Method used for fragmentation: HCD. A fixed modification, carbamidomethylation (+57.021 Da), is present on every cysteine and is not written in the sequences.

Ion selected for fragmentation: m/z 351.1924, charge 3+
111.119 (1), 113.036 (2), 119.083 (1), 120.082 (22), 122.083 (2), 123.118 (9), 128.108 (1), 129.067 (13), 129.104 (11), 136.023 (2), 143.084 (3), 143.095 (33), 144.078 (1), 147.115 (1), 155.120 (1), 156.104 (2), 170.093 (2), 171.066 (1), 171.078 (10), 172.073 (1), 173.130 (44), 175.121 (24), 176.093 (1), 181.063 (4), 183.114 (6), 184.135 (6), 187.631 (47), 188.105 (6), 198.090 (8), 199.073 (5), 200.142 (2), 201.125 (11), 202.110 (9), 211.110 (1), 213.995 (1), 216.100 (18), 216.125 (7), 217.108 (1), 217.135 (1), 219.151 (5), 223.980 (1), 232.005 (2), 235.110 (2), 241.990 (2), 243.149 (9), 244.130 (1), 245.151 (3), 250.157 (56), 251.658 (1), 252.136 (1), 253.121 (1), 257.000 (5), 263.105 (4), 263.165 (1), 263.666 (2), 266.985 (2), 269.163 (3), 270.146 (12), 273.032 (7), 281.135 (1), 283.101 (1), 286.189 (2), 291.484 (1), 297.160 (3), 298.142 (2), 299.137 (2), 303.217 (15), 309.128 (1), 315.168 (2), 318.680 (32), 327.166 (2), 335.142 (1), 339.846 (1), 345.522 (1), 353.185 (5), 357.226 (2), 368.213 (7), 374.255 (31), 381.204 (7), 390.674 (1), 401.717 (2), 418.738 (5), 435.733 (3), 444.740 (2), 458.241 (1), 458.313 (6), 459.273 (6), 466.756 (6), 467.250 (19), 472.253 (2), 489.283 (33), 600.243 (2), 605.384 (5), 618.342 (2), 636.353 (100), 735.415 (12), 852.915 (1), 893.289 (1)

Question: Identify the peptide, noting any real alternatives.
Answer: TNTVFDAKR - near certain

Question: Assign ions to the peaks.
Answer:
120.082,immonium F
173.130,internal TV-CO
175.121,y1+
183.114,internal TV-H2O
187.631,y3++
188.105,a2+
198.090,b2-H2O+
199.073,b2-NH3+
200.142,internal AK
201.125,internal TV
216.100,b2+
235.110,internal FD-CO
263.105,internal FD
286.189,y2-NH3+
297.160,internal NTV-H2O
299.137,b3-H2O+
303.217,y2+
315.168,internal NTV
318.680,y5++
357.226,y3-NH3+
368.213,y6++
374.255,y3+
418.738,y7++
466.756,y8-H2O++
467.250,y8-NH3++
472.253,y4-NH3+
489.283,y4+
618.342,y5-H2O+
636.353,y5+
735.415,y6+

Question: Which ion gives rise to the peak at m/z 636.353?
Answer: It is y5+ at m/z 636.353: the last 5 residues (FDAKR), charge 1+.

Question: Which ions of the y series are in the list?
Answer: y1, y2, y3, y4, y5, y6 and y7.

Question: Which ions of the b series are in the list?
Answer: b2.